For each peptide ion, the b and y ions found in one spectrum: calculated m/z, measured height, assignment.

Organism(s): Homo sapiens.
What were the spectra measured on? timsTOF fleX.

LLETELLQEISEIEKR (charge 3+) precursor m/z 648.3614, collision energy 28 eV
303.214 47 y2
356.218 26 b3
432.257 67 y3
502.275 48 y8²⁺
586.308 29 b5
679.388 52 y11²⁺
699.392 24 b6
743.909 33 y12²⁺
761.415 29 y6
794.433 56 y13²⁺
812.476 21 b7
858.954 100 y14²⁺
874.499 30 y7
915.496 56 y15²⁺
1003.542 35 y8
1131.600 14 y9

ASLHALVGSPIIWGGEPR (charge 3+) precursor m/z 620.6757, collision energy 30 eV
272.172 12 y2
401.214 35 y3
409.219 42 b4
418.735 56 b9²⁺
458.236 36 y4
467.261 100 b10²⁺
512.782 82 y9²⁺
515.257 65 y5
523.803 43 b11²⁺
556.298 50 y10²⁺
580.345 74 b12²⁺
593.341 59 b6
673.385 56 b13²⁺
692.409 29 b7
701.337 74 y6
701.896 65 b14²⁺
749.430 35 b8
814.421 42 y7
836.462 35 b9
927.505 47 y8
933.515 38 b10
1046.599 46 b11
1159.683 45 b12

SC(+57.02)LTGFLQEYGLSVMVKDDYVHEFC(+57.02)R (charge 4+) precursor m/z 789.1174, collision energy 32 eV
248.070 60 b2
519.223 72 b5
563.243 100 y8²⁺
611.261 23 y4
799.858 93 y12²⁺
849.392 75 y13²⁺
892.908 30 y14²⁺
977.961 67 y16²⁺
1059.493 22 y17²⁺
1188.043 53 y19²⁺
1244.585 84 y20²⁺
1368.600 31 y10

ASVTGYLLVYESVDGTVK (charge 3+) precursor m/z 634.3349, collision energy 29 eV
359.193 59 b4
499.245 100 y9²⁺
519.277 63 y5
579.277 43 b6
618.346 21 y6
692.361 54 b7
705.378 36 y7
805.445 51 b8
834.420 82 y8
904.514 38 b9
997.484 49 y9
1067.577 45 b10
1096.552 41 y10
1209.636 39 y11

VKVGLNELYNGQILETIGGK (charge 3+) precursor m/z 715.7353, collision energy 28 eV
359.211 51 y7²⁺
475.287 51 y5
479.782 66 y9²⁺
497.345 42 b5
565.814 45 b10²⁺
594.325 40 b11²⁺
604.330 16 y6
646.846 64 y12²⁺
658.354 100 b12²⁺
703.388 38 y13²⁺
714.896 61 b13²⁺
717.414 76 y7
740.430 50 b7
771.438 55 b14²⁺
824.931 54 y15²⁺
830.498 52 y8
853.514 7 b8
909.983 36 y17²⁺
958.557 28 y9
1015.578 43 y10
1016.578 7 b9
1129.621 21 y11
1130.620 8 b10
1292.684 17 y12
1315.700 39 b12

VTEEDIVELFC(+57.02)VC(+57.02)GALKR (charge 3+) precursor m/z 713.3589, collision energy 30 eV
574.235 19 b5
676.844 84 y11²⁺
687.320 85 b6
726.379 71 y12²⁺
786.388 61 b7
904.955 100 y15²⁺
969.477 61 y16²⁺
1020.000 67 y17²⁺
1110.555 32 y9

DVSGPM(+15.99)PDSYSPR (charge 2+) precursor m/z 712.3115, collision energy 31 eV
359.156 100 b4
603.244 89 b6
609.299 83 y5
821.379 85 y7
902.356 95 b9
1065.419 50 b10
1209.521 38 y11

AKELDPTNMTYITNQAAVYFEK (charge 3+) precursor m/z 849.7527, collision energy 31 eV
423.224 68 y3
442.266 56 b4
478.248 49 y8²⁺
551.266 50 b10²⁺
557.293 45 b5
585.793 100 y10²⁺
586.287 49 y4
632.798 19 b11²⁺
642.335 9 y11²⁺
685.356 60 y5
689.340 70 b12²⁺
723.867 57 y12²⁺
739.863 77 b13²⁺
756.393 93 y6
774.391 65 y13²⁺
796.885 63 b14²⁺
827.430 50 y7
860.914 66 b15²⁺
896.433 50 b16²⁺
896.932 40 y15²⁺
931.951 80 b17²⁺
955.488 43 y8
981.485 31 b18²⁺
1000.477 19 b9
1063.017 47 b19²⁺
1069.531 47 y9
1136.551 69 b20²⁺
1170.579 30 y10
1174.559 64 y20²⁺
1201.073 73 b21²⁺
1264.588 23 b11
1283.663 35 y11
1377.672 70 b12
1446.726 46 y12